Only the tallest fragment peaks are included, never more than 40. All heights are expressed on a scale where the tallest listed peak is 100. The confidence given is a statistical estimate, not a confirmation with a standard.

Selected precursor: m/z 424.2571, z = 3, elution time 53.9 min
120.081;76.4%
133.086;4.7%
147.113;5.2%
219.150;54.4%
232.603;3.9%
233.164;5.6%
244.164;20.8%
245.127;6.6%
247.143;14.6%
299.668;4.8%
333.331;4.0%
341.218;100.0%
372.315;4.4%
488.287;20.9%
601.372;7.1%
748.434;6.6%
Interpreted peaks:
| m/z | ion |
|---|---|
| 147.113 | y1+ +K |
| 244.164 | y2+ +P |
| 341.218 | b3+ +NIL |
Assignment: NILM[Oxidation]SKVKPPK 0.90
Formula: C57H103N15O15S | Calculated mass: 1269.7479 Da | Bond coverage: 3 of 10 | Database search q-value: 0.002 | Species: Homo sapiens

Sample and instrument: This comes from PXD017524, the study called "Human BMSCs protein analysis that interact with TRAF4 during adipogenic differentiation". Material from Homo sapiens was analysed. Sample details: material: bone marrow mesenchymal stem cells; medium: adipogenic medium; treatment: TRAF4 co-immunoprecipitation; extract: TRAF4 pull-down, SDS-PAGE gel bands. Peptides were generated by digestion with trypsin. Spectra were acquired on Q Exactive.